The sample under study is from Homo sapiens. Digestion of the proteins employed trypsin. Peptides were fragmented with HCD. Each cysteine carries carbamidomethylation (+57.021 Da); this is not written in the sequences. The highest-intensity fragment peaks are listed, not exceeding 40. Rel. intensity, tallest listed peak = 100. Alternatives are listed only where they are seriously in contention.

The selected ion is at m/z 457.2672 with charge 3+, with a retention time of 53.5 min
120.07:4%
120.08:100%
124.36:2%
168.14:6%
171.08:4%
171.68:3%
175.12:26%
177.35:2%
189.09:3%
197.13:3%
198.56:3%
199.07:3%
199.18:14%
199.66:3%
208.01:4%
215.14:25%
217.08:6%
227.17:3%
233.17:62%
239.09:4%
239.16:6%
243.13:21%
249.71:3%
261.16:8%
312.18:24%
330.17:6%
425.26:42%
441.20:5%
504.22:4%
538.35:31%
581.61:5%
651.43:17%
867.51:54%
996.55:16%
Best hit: FLLESELLLHR [99%]
Formula: C64H104N16O17 | Explained intensity: 85% | Bond coverage: 8 of 10 | Protein: Zinc finger and BTB domain-containing protein 47 (ZBTB47, Q9UFB7) | Protein positions: 472-482 | Taxon: Homo sapiens | Measured neutral mass: 1368.780 Da | Residues the ladder does not order: F1-L2, S5-E6
Peak annotations:
175.12,y1
312.18,y2
425.26,y3
538.35,y4
651.43,y5
867.51,y7
996.55,y8
261.16,b2
233.17,a2
189.09,int(ES-CO)
199.07,int(ES-H2O)
215.14,int(LE-CO)
217.08,int(ES)
243.13,int(LE)
330.17,int(LES)
120.08,imm. F